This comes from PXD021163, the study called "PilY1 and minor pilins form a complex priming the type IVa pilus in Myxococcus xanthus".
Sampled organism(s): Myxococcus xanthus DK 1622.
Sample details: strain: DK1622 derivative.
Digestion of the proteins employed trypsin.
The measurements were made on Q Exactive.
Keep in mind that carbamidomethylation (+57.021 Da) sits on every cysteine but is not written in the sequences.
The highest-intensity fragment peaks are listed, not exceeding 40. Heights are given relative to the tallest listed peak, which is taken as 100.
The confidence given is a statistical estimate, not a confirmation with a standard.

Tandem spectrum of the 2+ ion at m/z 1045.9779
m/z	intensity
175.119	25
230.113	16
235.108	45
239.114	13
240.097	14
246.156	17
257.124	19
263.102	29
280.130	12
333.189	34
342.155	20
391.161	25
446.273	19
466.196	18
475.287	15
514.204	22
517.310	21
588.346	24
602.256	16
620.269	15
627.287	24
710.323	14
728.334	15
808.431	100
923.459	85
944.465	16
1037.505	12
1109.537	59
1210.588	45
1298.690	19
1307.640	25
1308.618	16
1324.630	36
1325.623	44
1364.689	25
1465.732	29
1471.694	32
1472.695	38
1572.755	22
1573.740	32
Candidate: DFQQTFNTWDGYAALSAR [near certain]
Modified residues: none
Elemental formula: C94H131N25O30
Precursor mass error: -3.9 ppm
Backbone bonds with an ion: 15 of 17
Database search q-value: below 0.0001
Measured neutral mass: 2089.941 Da
Order not shown by the fragments: D1-F2, G11-Y12
Matched peaks:
* 175.119 = y1
* 230.113 = internal-QT
* 235.108 = a2
* 246.156 = y2
* 257.124 = internal-QQ
* 263.102 = b2
* 333.189 = y3
* 391.161 = b3
* 446.273 = y4
* 517.310 = y5
* 588.346 = y6
* 602.256 = b5-H2O
* 620.269 = b5
* 808.431 = y8
* 923.459 = y9
* 1109.537 = y10
* 1210.588 = y11
* 1324.630 = y12
* 1325.623 = y12+i
* 1471.694 = y13
* 1472.695 = y13+i
* 1572.755 = y14